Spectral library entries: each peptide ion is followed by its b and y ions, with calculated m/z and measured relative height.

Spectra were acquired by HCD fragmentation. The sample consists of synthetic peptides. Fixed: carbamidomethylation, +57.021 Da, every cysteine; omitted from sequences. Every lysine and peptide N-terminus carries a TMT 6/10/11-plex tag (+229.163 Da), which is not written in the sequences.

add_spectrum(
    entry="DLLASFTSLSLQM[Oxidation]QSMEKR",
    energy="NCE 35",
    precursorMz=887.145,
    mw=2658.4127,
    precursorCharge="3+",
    ions=[(175.12, 38, "y1"), (266.69, 53, "y2^2"), (331.21, 9, "y3^2"), (345.20, 100, "b1"), (458.28, 68, "b2"), (532.38, 18, "y2"), (571.37, 79, "b3"), (642.40, 62, "b4"), (661.42, 6, "y3"), (729.43, 59, "b5"), (741.88, 3, "y10^2"), (841.94, 3, "y12^2"), (876.50, 24, "b6"), (1009.52, 6, "y15^2"), (1045.03, 3, "y16^2"), (1064.58, 18, "b8"), (1154.59, 3, "y7"), (1177.67, 12, "b9"), (1243.16, 6, "b18^2"), (1264.70, 12, "b10"), (1505.84, 6, "b12"), (1867.97, 3, "b15")]
)

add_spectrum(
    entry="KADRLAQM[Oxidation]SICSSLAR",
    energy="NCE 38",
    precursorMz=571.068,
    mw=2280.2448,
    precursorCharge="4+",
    ions=[(175.12, 63, "y1"), (246.16, 11, "y2"), (294.22, 7, "b1^2"), (310.54, 9, "b4^3"), (347.17, 6, "y6^2"), (359.24, 10, "y3"), (371.91, 4, "b6^3"), (387.25, 20, "b3^2"), (403.71, 3, "y7^2"), (414.60, 21, "b7^3"), (446.27, 29, "y4"), (463.61, 13, "b8^3"), (492.62, 16, "b9^3"), (530.31, 13, "b10^3"), (533.30, 60, "y5"), (557.36, 13, "b6^2"), (583.66, 6, "b11^3"), (621.39, 19, "b7^2"), (693.33, 100, "y6"), (694.91, 6, "b8^2"), (703.05, 4, "b15^3"), (738.42, 14, "b9^2"), (794.97, 6, "b10^2"), (806.42, 21, "y7"), (893.45, 16, "y8")]
)

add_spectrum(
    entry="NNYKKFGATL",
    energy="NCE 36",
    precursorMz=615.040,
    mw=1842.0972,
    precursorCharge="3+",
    ions=[(132.10, 18, "y1"), (233.15, 48, "y2"), (344.21, 100, "b1"), (458.26, 61, "b2"), (489.79, 64, "b4^2"), (611.90, 55, "y7^2"), (621.32, 30, "b3"), (668.42, 36, "b5^2"), (693.43, 55, "y8^2"), (741.96, 30, "b6^2"), (750.45, 100, "y9^2"), (770.47, 30, "b7^2"), (805.98, 30, "b8^2"), (856.51, 9, "b9^2"), (865.53, 48, "y6")]
)

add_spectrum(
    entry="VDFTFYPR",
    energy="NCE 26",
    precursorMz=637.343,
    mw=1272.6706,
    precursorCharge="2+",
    ions=[(175.12, 17, "y1"), (272.17, 21, "y2"), (329.24, 30, "b1"), (435.24, 9, "y3"), (444.27, 100, "b2"), (582.30, 5, "y4"), (591.33, 6, "b3"), (683.35, 7, "y5"), (692.38, 15, "b4"), (830.42, 82, "y6"), (839.45, 39, "b5"), (945.45, 27, "y7"), (1002.51, 59, "b6"), (1099.57, 6, "b7")]
)

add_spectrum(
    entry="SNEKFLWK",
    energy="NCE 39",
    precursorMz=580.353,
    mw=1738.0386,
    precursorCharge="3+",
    ions=[(317.20, 25, "b1"), (376.28, 100, "y1"), (431.25, 23, "b2"), (459.28, 34, "b4^2"), (532.81, 45, "b5^2"), (560.29, 48, "b3"), (562.36, 89, "y2"), (589.35, 28, "b6^2"), (590.39, 16, "y5^2"), (654.91, 13, "y6^2"), (675.44, 46, "y3"), (682.39, 13, "b7^2"), (711.93, 8, "y7^2"), (822.51, 44, "y4"), (917.55, 12, "b4"), (1064.61, 9, "b5")]
)

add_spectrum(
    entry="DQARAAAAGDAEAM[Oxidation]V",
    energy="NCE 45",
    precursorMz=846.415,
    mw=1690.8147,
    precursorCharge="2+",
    ions=[(265.12, 6, "y2"), (345.20, 19, "b1"), (457.26, 4, "b7^2"), (473.26, 9, "b2"), (492.77, 4, "b8^2"), (521.29, 7, "b9^2"), (544.29, 5, "b3"), (578.80, 100, "b10^2"), (614.32, 21, "b11^2"), (678.84, 36, "b12^2"), (700.39, 6, "b4"), (714.36, 5, "b13^2"), (913.51, 3, "b7"), (1041.56, 3, "b9"), (1156.59, 22, "b10"), (1227.63, 4, "b11"), (1356.67, 6, "b12")]
)

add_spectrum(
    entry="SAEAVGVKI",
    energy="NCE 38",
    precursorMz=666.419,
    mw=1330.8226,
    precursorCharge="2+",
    ions=[(132.10, 2, "y1"), (317.20, 64, "b1"), (388.24, 42, "b2"), (489.36, 77, "y2"), (517.28, 100, "b3"), (588.32, 93, "b4"), (588.43, 16, "y3"), (600.87, 14, "b8^2"), (645.45, 75, "y4"), (687.39, 70, "b5"), (744.41, 40, "b6"), (744.52, 17, "y5"), (843.48, 31, "b7"), (944.60, 9, "y7"), (1015.63, 10, "y8")]
)

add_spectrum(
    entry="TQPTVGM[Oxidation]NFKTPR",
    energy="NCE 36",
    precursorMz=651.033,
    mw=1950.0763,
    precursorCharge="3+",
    ions=[(175.12, 19, "y1"), (272.17, 44, "y2"), (331.22, 62, "b1"), (365.74, 6, "y4^2"), (373.22, 12, "y3"), (439.28, 12, "y5^2"), (459.28, 100, "b2"), (496.30, 25, "y6^2"), (657.38, 31, "b4"), (746.91, 25, "y11^2"), (756.45, 19, "b5"), (813.47, 19, "b6")]
)

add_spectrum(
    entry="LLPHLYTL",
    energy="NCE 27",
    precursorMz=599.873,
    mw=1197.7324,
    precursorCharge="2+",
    ions=[(132.10, 2, "y1"), (233.15, 10, "y2"), (343.25, 2, "b1"), (345.73, 80, "b4^2"), (396.21, 6, "y3"), (402.27, 100, "b5^2"), (456.34, 11, "b2"), (483.80, 73, "b6^2"), (509.30, 2, "y4"), (534.33, 40, "b7^2"), (553.39, 6, "b3"), (690.45, 25, "b4"), (803.53, 13, "b5")]
)

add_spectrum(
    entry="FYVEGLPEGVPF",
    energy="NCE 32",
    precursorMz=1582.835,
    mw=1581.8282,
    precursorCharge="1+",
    ions=[(263.14, 6, "y2"), (377.24, 12, "b1"), (540.30, 24, "b2"), (639.37, 24, "b3"), (645.32, 4, "y6"), (768.41, 35, "b4"), (825.43, 85, "b5"), (938.52, 100, "b6"), (1035.57, 2, "b7"), (1164.61, 13, "b8"), (1221.64, 30, "b9"), (1320.70, 22, "b10")]
)

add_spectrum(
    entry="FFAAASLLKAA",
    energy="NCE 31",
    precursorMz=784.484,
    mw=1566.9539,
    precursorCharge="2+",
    ions=[(377.24, 39, "b1"), (518.35, 30, "y3"), (524.31, 51, "b2"), (595.34, 36, "b3"), (631.43, 17, "y4"), (666.38, 48, "b4"), (704.44, 100, "b9^2"), (737.42, 33, "b5"), (739.96, 52, "b10^2"), (824.45, 22, "b6"), (831.55, 31, "y6"), (973.62, 27, "y8"), (1050.62, 23, "b8"), (1191.73, 39, "y10")]
)